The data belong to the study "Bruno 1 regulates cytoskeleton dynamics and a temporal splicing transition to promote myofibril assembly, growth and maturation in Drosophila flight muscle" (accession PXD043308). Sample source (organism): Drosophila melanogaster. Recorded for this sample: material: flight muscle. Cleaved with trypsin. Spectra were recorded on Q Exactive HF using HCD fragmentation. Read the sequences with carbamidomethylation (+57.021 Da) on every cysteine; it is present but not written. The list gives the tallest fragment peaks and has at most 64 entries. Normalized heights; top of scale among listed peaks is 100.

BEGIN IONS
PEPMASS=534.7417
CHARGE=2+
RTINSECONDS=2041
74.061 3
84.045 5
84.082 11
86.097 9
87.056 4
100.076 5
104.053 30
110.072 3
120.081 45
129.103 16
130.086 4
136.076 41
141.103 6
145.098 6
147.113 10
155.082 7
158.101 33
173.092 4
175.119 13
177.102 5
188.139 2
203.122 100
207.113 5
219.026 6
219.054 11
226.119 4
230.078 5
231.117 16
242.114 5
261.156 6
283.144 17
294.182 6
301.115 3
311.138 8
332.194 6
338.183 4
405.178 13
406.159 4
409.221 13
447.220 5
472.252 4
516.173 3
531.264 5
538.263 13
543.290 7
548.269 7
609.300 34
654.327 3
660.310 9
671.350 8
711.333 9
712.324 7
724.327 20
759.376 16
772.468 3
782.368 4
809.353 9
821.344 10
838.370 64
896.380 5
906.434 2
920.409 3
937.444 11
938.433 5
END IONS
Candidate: MVNDAEAYR
Assignment confidence: 0.99
Other candidates: none
Elemental formula: C44H69N13O16S
Monoisotopic mass: 1067.4706 Da
Mass error: -1.6 ppm
Explained intensity: 51%
Assigned peaks:
84.045: imm(E-H2O)
87.056: imm(N)
104.053: imm(M)
136.076: imm(Y)
175.119: y1
203.122: a2
230.078: internal-ND
231.117: b2
301.115: internal-NDA
338.183: y2
409.221: y3
538.263: y4
609.300: y5
724.327: y6
821.344: y7-NH3
838.370: y7
920.409: y8-NH3
937.444: y8